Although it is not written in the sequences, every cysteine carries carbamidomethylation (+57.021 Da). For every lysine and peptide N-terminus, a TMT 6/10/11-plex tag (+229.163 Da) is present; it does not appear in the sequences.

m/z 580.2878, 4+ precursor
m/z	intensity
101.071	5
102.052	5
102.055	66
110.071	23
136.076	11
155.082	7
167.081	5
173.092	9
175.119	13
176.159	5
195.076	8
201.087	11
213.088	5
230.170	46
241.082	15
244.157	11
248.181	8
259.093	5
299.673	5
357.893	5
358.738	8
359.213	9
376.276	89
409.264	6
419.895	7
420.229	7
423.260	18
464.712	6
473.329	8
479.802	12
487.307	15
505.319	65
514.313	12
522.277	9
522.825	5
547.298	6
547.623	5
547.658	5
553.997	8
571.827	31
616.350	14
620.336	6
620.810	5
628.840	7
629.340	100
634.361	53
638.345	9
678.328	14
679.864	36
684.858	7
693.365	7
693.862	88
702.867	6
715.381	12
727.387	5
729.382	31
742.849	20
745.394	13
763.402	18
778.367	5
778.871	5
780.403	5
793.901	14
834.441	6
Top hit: EKEIS(ph)DDEAEEEK [secure, 99%]
Mods: phosphorylation on S5 | Formula: C86[13C]12H160N18[15N]3O40P | Explained intensity: 75% | Bonds covered: 11 of 12 | Order taken from the database: S5-D6
Fragment matches:
* 102.06 = imm E
* 173.09 = int. EA-CO
* 201.09 = int. EA
* 230.17 = intact tag
* 241.08 = int. EE-H2O
* 244.16 = y2-H2O++
* 259.09 = int. EE
* 358.74 = b2++
* 359.21 = b1
* 376.28 = y1
* 423.26 = b3++
* 479.80 = b4++
* 487.31 = y2-H2O
* 505.32 = y2
* 514.31 = b5-H3PO4++
* 571.83 = b6-H3PO4++
* 616.35 = y3-H2O
* 620.81 = b6++
* 629.34 = b7-H3PO4++
* 634.36 = y3
* 678.33 = b7++
* 693.86 = b8-H3PO4++
* 729.38 = b9-H3PO4++
* 742.85 = b8++
* 745.39 = y4-H2O
* 763.40 = y4
* 778.37 = b9++
* 778.87 = b9++ isotope
* 793.90 = b10-H3PO4++
* 834.44 = y5

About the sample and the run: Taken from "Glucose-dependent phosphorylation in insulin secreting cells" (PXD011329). The sample derives from Rattus norvegicus. Recorded for this sample: strain: INS-1E; material: cell lysate; medium: Krebs-Ringer bicarbonate HEPES buffer; extract: TiO2 phosphopeptide-enriched; multiplexed conditions: high glucose 16.7 mM and low glucose 2.5 mM at 5, 30 and 60 min. Proteins were proteolysed with trypsin. The instrument used was LTQ Orbitrap Elite.